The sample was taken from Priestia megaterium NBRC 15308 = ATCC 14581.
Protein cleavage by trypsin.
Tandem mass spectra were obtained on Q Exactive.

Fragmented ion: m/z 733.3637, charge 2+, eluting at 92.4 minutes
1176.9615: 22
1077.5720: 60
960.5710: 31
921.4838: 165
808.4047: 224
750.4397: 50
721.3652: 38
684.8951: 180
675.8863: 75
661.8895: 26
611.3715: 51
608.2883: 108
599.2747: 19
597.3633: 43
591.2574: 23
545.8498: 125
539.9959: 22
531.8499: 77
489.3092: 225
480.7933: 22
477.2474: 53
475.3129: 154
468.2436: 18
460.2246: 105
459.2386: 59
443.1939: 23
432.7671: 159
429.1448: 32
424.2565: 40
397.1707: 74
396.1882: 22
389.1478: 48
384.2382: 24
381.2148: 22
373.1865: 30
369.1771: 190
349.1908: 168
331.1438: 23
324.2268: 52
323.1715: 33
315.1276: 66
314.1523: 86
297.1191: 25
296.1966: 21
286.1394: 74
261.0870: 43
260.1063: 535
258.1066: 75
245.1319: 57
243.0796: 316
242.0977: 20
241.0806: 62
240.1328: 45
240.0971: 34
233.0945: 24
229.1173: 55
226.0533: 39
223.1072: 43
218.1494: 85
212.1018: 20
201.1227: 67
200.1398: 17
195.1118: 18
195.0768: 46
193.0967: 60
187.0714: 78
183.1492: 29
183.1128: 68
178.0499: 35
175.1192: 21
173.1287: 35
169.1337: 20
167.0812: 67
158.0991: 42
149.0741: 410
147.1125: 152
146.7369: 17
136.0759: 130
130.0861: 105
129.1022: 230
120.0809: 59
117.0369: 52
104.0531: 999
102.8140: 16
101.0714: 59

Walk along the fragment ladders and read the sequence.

Precursor (2+) at m/z 733.3637: neutral mass 1464.713 Da.

y ladder from the C-terminus, baseline water + proton = 19.018:
y1 147.1125: +128.0947 = K
y2 218.1494: +71.0369 = A
y3 349.1908: +131.0414 = M
y4 477.2474: +128.0566 = Q
y5 608.2883: +131.0409 = M
y6 721.3652: +113.0769 = L/I
y7 808.4047: +87.0395 = S
y8 921.4838: +113.0791 = L/I
y 1077.5720: +156.0882 = a gap consistent with R, or G + V
Taking the last y ion from MH+ leaves 388.15 = a stretch of undetermined residues

b-ion series, N-terminus onward, starting at 1.007 (a proton):
b2 260.1063: +259.0990 = a gap consistent with C + R, or M + Q
b3 389.1478: +129.0415 = E

That gives <259.0990>E<156.0882>LSLMQMAK; these steps do not settle the rest. Mass does not tell L from I, so L stands for either.

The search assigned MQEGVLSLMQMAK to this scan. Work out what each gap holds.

259.0990 = MQ (calculated 259.099)
156.0882 = GV (calculated 156.090)
Its calculated mass is 1464.714 Da, and the precursor gives 1464.713.

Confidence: high
Peaks accounted for: 147.1125 [y1]; 218.1494 [y2]; 349.1908 [y3]; 477.2474 [y4]; 608.2883 [y5]; 721.3652 [y6]; 808.4047 [y7]; 921.4838 [y8]; 1077.5720 [y10]; 260.1063 [b2]; 389.1478 [b3]; 129.1022 [y1-H2O]; 130.0861 [y1-NH3]; 200.1398 [y2-H2O]; 201.1227 [y2-NH3]; 459.2386 [y4-H2O]; 460.2246 [y4-NH3]; 591.2574 [y5-NH3]; 396.1882 [y7-NH3²⁺]; 242.0977 [b2-H2O]; 243.0796 [b2-NH3]; 429.1448 [b4-NH3]; 187.0714 [internal-EG]; 240.0971 [internal-QE-H2O]; 245.1319 [internal-LM]; 258.1066 [internal-QE]; 286.1394 [internal-EGV]; 297.1191 [internal-QEG-H2O]; 315.1276 [internal-QEG]; 331.1438 [internal-QMA]; 373.1865 [internal-LMQ]; 101.0714 [imm Q]; 104.0531 [imm M]